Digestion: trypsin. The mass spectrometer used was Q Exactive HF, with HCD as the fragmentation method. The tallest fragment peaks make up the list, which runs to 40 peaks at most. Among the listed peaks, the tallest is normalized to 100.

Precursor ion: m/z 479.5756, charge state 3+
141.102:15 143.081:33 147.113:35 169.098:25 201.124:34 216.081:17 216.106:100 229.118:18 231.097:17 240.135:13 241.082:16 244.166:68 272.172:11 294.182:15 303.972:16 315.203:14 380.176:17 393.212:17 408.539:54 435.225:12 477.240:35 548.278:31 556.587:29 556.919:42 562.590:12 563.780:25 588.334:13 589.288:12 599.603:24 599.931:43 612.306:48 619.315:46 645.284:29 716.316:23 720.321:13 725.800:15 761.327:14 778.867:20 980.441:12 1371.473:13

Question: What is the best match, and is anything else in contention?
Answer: AAAPAGEPDRADAPK
Reliability: high
Also possible: -

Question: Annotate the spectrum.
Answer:
- 143.081: b(2)
- 147.113: y(1)
- 240.135: int. AAP
- 244.166: y(2)
- 315.203: y(3)
- 408.539: y(12)^3
- 435.225: y(8)^2
- 563.780: y(11)^2
- 612.306: y(12)^2